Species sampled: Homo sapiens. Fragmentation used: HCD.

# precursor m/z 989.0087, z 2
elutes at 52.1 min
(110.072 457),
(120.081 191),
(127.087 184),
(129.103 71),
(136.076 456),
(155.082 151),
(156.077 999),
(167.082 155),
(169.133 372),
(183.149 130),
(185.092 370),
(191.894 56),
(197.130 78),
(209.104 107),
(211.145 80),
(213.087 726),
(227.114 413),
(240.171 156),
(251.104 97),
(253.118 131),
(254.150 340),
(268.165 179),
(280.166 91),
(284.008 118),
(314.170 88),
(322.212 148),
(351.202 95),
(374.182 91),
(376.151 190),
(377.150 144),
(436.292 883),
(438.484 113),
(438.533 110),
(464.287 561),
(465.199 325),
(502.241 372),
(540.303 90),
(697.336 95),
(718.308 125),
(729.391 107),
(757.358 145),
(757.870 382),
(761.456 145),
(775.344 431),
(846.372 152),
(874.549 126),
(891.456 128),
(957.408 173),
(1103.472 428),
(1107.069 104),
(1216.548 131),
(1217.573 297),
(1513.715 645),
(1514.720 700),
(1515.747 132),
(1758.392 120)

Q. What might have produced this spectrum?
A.
1. PVGPLPSLLEQAGSEGAFAH | 99%

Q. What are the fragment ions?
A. 110.072 (Imm-H); 120.081 (Imm-F); 127.087 (internal-GP-CO); 155.082 (internal-GP); 156.077 (y(1)+); 167.082 (internal-PS-H2O); 169.133 (a(2)+); 183.149 (internal-PL-CO); 185.092 (internal-PS); 197.130 (b(2)+); 209.104 (y(2)-H2O+); 211.145 (internal-PL); 227.114 (y(2)+); 254.150 (b(3)+); 268.165 (internal-GPL); 351.202 (b(4)+); 374.182 (y(3)+); 436.292 (a(5)+); 464.287 (b(5)+); 502.241 (y(5)+); 540.303 (internal-PSLLE); 718.308 (y(7)+); 757.358 (y(15)++); 761.456 (b(8)+); 775.344 (y(8)+); 846.372 (y(9)+); 874.549 (b(9)+); 957.408 (y(10)-NH3+); 1103.472 (y(11)+); 1216.548 (y(12)+); 1513.715 (y(15)+); 1514.720 (y(15)+ isotope); 1515.747 (b(16)-NH3+)

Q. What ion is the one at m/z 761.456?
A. At m/z 761.456 the ion is b(8)+, which denotes the first 8 residues (PVGPLPSL), charge 1+.

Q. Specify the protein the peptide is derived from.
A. Uncharacterized protein C11orf42 (C11orf42, Q8N5U0), residues 76 to 95.

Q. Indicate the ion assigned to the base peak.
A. The peak at m/z 156.077 comes from y(1)+, that is, the last residue (H), charge 1+.

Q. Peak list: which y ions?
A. y1, y2, y3, y5, y7, y8, y9, y11, y12 and y15.